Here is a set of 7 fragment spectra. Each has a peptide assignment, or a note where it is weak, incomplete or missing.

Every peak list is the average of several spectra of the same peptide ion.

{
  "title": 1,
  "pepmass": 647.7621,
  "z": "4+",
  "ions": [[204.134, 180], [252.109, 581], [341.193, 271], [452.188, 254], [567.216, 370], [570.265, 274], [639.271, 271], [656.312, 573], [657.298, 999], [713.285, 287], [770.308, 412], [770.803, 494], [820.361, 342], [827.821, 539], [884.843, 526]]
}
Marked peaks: 204.134 y_2 +GK | 341.193 y_3 +H | 570.265 y_5 +NN[Deamidated] | 657.298 y_6 +S | 820.361 y_7 +Y | 252.109 b_2 +HN | 452.188 b_4 +EA | 567.216 b_5 +N[Deamidated] | 713.285 b_13²⁺ | 770.803 b_14²⁺ +N[Deamidated] | 827.821 b_15²⁺ +N | 884.843 b_16²⁺ +N
Likeliest peptide: HNEAN[Deamidated]GEENRDGTN[Deamidated]NNYSNN[Deamidated]HGK - 25%; else HNEAN[Deamidated]GEENRDGTNN[Deamidated]NYSNN[Deamidated]HGK - 20%; else HNEAN[Deamidated]GEENRDGTN[Deamidated]NNYSN[Deamidated]NHGK - 15%; else HNEAN[Deamidated]GEENRDGTNN[Deamidated]NYSN[Deamidated]NHGK - 10%

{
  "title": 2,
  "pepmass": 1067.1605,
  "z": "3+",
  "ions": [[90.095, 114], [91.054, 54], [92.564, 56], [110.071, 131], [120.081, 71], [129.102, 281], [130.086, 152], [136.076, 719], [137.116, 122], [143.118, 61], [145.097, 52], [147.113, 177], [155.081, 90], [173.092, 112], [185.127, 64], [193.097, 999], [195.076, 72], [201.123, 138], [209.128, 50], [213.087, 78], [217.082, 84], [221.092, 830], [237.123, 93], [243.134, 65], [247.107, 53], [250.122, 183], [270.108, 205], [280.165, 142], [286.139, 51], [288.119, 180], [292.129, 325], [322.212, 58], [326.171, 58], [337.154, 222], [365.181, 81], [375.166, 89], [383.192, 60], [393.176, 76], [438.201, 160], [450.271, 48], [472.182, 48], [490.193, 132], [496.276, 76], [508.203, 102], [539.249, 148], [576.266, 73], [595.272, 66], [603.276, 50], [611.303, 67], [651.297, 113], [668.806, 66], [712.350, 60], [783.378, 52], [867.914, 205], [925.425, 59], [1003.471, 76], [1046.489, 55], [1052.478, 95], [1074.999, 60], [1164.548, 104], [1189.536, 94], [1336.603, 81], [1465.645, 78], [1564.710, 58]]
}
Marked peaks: 147.113 y_1 +K | 867.914 y_14²⁺ | 1074.999 y_18²⁺ | 221.092 b_2 +GY | 292.129 b_3 +A | 393.176 b_4 +T | 508.203 b_5 +D | 1465.645 b_14 | 129.102 y_1-H2O | 130.086 y_1-NH3 | 375.166 b_4-H2O | 490.193 b_5-H2O | 603.276 b_6-H2O | 193.097 a_2 | 365.181 a_4 | 145.097 int AT-CO | 155.081 int AT-H2O | 173.092 int AT | 217.082 int TD | 243.134 int IE | 270.108 int ATD-H2O | 286.139 int DGI | 288.119 int ATD | 110.071 Imm-H | 120.081 Imm-F | 136.076 Imm-Y
Likeliest peptide: GYATDIEMIGIEDGIVEFHRNNETTSC[Carbamidomethyl]K - 90%
Formula: C135H211N37O49S2; Bond coverage: 7 of 27; Stretches of unproven order: G1-Y2, I6-G10, I11-G14, I15-C27

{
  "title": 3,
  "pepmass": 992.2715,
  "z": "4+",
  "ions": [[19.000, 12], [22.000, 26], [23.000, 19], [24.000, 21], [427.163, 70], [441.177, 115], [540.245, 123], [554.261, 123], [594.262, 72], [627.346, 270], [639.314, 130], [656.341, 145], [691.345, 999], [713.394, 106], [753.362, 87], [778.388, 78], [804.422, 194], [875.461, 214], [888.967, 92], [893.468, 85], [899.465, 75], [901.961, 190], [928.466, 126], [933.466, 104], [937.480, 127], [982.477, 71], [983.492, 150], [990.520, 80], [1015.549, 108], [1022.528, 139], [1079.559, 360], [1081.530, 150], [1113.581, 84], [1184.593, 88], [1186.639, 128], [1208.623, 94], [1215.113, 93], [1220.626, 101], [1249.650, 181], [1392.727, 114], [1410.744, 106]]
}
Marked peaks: 691.345 y_6 | 804.422 y_7 +I | 875.461 y_8 +A | 1022.528 y_9 +F | 1079.559 y_10 +G | 1249.650 y_12 +GI | 901.961 y_18²⁺ | 937.480 y_19²⁺ +A | 656.341 b_8 | 1184.593 b_13 | 1410.744 b_15 +LI | 627.346 y_6-CH4SO | 1015.549 y_10-CH4SO | 893.468 y_18-NH3²⁺ | 928.466 y_19-H2O²⁺ | 427.163 b_6-NH3 | 540.245 b_7-NH3 | 639.314 b_8-NH3 | 753.362 b_9-NH3 | 1392.727 b_15-H2O | 441.177 int PDGGN | 554.261 int PDGGNI
Likeliest peptide: GNSGGALVNLN[Deamidated]GELIGINTAILAPDGGNIGIGFAIPSNM[Oxidation]VK - 70%; else GN[Deamidated]SGGALVNLNGELIGINTAILAPDGGNIGIGFAIPSNM[Oxidation]VK - 10%; else GNSGGALVN[Deamidated]LNGELIGINTAILAPDGGNIGIGFAIPSNM[Oxidation]VK - 5%

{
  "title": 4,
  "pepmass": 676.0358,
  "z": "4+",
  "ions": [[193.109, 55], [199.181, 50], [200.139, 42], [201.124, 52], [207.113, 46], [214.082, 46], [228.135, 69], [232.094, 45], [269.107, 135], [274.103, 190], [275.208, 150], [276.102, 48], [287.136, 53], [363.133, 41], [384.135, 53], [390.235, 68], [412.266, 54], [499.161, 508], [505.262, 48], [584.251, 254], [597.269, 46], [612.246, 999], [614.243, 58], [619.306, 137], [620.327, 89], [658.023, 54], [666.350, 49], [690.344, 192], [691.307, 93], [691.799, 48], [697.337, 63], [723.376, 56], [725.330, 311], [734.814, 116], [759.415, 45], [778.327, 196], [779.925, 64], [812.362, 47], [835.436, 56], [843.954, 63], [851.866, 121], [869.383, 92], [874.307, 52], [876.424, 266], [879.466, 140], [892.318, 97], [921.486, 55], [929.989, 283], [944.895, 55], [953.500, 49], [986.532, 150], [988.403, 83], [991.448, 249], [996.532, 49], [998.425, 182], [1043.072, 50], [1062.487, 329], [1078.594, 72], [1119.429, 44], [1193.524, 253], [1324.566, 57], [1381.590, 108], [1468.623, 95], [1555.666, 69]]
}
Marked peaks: 275.208 y_2 +KK | 390.235 y_3 +D | 505.262 y_4 +D | 269.107 b_2 +HM | 384.135 b_3 +D | 499.161 b_4 +D | 612.246 b_5 +I | 725.330 b_6 +I | 812.362 b_7 +S | 869.383 b_8 +G | 998.425 b_9 +E | 584.251 a_5 | 697.337 a_6 | 214.082 int SSG-H2O | 232.094 int SSG | 274.103 int SGE | 276.102 int SGM | 363.133 int SSGM
Likeliest peptide: HMDDIISGEFSSGMMADWAN[Deamidated]DDKK - 99%
Formula: C113H169N29O42S3; Bond coverage: 11 of 23; Stretches of unproven order: H1-M2, F10-N20

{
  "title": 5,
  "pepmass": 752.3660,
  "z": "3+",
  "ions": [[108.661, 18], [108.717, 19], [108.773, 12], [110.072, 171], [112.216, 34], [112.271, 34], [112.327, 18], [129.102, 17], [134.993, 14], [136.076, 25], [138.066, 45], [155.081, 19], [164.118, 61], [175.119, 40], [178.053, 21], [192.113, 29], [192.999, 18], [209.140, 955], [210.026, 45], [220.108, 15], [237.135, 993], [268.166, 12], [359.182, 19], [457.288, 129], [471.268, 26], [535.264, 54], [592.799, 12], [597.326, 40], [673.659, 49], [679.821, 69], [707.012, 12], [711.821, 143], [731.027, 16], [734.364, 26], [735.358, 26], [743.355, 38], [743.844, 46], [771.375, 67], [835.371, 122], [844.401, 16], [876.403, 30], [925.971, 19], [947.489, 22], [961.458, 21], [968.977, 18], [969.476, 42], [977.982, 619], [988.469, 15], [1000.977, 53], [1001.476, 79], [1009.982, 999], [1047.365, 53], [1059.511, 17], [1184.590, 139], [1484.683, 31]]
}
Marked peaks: 175.119 y_1 +R | 535.264 y_4 +VNM[Oxidation] | 835.371 y_7 +GQD | 711.821 y_13²⁺ | 876.403 y_16²⁺ +TLD | 961.458 y_18²⁺ +GI | 1009.982 y_19²⁺ +P | 673.659 y_19³⁺ | 1059.511 y_20²⁺ +V | 237.135 b_2 +HV | 471.268 y_4-CH4SO | 771.375 y_7-CH4SO | 679.821 y_13-CH4SO²⁺ | 844.401 y_16-CH4SO²⁺ | 977.982 y_19-CH4SO²⁺ | 1000.977 y_19-H2O²⁺ | 1001.476 y_19-NH3²⁺ | 209.140 a_2 | 731.027 prec-CH4SO³⁺ | 155.081 int PG | 268.166 int PGI | 597.326 int PGITLD | 110.072 Imm-H
Likeliest peptide: HVPGITLDGTGRTN[Deamidated]GQDVNM[Oxidation]R - 90%
Formula: C91H151N31O34S; Bond coverage: 8 of 20; Stretches of unproven order: G4-I5, T6-D8, G9-N14, G15-D17, V18-M20

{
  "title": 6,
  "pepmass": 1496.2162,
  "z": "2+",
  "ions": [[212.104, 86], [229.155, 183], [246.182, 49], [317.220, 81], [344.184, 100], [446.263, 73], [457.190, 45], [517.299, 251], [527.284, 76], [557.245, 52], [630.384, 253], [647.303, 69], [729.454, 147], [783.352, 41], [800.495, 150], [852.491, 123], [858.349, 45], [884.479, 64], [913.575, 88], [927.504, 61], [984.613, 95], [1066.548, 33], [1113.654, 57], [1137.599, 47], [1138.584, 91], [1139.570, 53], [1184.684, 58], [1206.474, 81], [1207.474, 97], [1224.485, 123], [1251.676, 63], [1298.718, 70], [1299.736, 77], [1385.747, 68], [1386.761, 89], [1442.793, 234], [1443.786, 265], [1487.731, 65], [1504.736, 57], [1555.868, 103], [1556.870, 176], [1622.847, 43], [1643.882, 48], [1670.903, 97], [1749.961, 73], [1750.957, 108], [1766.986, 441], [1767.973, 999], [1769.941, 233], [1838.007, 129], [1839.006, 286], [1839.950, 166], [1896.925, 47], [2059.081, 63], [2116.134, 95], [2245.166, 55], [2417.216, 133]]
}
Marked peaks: 246.182 y_2 +VK | 317.220 y_3 +A | 446.263 y_4 +E | 517.299 y_5 +A | 630.384 y_6 +I | 729.454 y_7 +V | 800.495 y_8 +A | 913.575 y_9 +L | 984.613 y_10 +A | 1113.654 y_11 +E | 1184.684 y_12 +A | 1299.736 y_13 +N[Deamidated] | 1386.761 y_14 +S | 1443.786 y_15 +G | 1556.870 y_16 +L | 1670.903 y_17 +N | 1767.973 y_18 +P | 884.479 y_18²⁺ | 1839.006 y_19 +A | 2059.081 y_21 +GY | 2116.134 y_22 +G | 2245.166 y_23 +E | 2417.216 y_25 +GD | 1224.485 b_13 | 229.155 y_2-NH3 | 1749.961 y_18-H2O | 1750.957 y_18-NH3 | 557.245 b_6-H2O | 858.349 b_9-H2O | 1206.474 b_13-H2O | 1207.474 b_13-NH3 | 1487.731 prec-NH3²⁺ | 212.104 int PN
Likeliest peptide: GMN[Deamidated]TAVGDEGGYAPNLGSN[Deamidated]AEALAVIAEAVK - 75%; else GMN[Deamidated]TAVGDEGGYAPN[Deamidated]LGSNAEALAVIAEAVK - 25%

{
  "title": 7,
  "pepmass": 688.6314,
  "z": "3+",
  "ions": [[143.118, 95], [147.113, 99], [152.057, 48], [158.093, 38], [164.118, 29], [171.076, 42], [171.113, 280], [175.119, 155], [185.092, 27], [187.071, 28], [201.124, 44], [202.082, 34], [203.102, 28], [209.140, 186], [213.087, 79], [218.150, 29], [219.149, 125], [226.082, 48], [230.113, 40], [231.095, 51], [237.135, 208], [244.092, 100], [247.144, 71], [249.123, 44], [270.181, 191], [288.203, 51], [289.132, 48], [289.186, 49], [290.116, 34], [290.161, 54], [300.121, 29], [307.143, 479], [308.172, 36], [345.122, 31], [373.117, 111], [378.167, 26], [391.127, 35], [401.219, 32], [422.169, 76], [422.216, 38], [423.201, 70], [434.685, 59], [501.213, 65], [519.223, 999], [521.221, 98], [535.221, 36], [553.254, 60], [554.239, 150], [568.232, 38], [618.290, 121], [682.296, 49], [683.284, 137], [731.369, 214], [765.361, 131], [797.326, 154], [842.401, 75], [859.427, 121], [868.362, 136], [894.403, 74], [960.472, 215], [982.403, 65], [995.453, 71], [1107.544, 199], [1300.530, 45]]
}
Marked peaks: 147.113 y_1 +K | 307.143 y_2 +C[Carbamidomethyl] | 422.169 y_3 +D | 519.223 y_4 +P | 618.290 y_5 +V | 765.361 y_6 +F | 894.403 y_7 +E | 995.453 y_8 +T | 237.135 b_2 +HV | 308.172 b_3 +A | 423.201 b_4 +N[Deamidated] | 554.239 b_5 +M | 683.284 b_6 +E | 797.326 b_7 +N | 868.362 b_8 +A | 434.685 b_8²⁺ | 982.403 b_9 +N | 535.221 b_10²⁺ +S | 289.132 y_2-H2O | 290.116 y_2-NH3 | 501.213 y_4-H2O | 682.296 y_12-H2O²⁺ | 290.161 b_3-H2O | 209.140 a_2 | 143.118 int VA-CO | 171.113 int VA | 185.092 int PD-CO | 187.071 int AN[Deamidated] | 202.082 int NS | 203.102 int TE-CO | 213.087 int PD | 219.149 int FV-CO | 226.082 int EN-H2O | 231.095 int TE | 244.092 int EN | 247.144 int FV | 373.117 int PDC[Carbamidomethyl] | 378.167 int TEF
Likeliest peptide: HVAN[Deamidated]MENANSTEFVPDC[Carbamidomethyl]K - 60%; else HVANMEN[Deamidated]ANSTEFVPDC[Carbamidomethyl]K - 35%

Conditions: The sample analysed here came from Escherichia coli. Precursors were fragmented using HCD.